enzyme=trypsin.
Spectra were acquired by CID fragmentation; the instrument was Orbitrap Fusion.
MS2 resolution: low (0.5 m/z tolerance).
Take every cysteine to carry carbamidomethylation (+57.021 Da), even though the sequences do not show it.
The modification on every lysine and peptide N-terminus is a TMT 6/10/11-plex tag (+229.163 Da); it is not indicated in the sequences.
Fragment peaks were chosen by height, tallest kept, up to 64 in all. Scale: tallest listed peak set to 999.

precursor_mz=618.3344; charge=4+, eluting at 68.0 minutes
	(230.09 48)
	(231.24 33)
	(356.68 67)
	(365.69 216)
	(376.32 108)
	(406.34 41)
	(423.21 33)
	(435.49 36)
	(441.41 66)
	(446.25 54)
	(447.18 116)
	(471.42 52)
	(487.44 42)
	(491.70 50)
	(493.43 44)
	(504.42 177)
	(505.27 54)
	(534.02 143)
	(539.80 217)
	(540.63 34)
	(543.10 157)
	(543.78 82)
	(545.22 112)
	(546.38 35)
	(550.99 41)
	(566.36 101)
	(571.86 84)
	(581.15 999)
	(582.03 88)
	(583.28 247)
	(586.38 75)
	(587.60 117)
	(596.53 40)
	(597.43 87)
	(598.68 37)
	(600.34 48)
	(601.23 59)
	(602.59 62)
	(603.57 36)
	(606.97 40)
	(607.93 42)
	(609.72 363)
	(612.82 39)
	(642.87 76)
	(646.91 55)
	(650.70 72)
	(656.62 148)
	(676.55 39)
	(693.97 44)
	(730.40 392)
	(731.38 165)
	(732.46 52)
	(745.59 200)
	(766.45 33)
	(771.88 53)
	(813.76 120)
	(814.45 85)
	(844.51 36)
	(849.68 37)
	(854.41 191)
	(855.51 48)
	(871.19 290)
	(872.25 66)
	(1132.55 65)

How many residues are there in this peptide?
Residues: 15.

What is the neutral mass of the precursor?
Applying (m/z − 1.00728) × 4 yields 2469.308 Da.

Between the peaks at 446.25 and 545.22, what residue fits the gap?
Gap 98.97: valine (V), residue mass 99.07.

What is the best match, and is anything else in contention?
SEVPPDYDKHNPEQK
ID confidence: confident, 99%

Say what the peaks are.
365.69 y4 2+
376.32 y1
446.25 b2
447.18 y7 3+
504.42 y2
505.27 y2 iso1
539.80 y9 3+
543.10 b10 3+
545.22 b3
546.38 b3 iso1
581.15 b11 3+
656.62 b13 3+
730.40 y4
731.38 y4 iso1
745.59 b9 2+
813.76 b10 2+
844.51 y5
854.41 b6
855.51 b6 iso1
871.19 b11 2+
1132.55 b8

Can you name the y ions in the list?
y1, y2, y4, y5, y7 and y9.

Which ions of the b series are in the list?
b2, b3, b6, b8, b9, b10, b11 and b13.

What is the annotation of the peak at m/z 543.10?
m/z 543.10, ion b10 3+, the first 10 residues (SEVPPDYDKH), charge 3+.

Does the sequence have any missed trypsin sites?
1: after K9.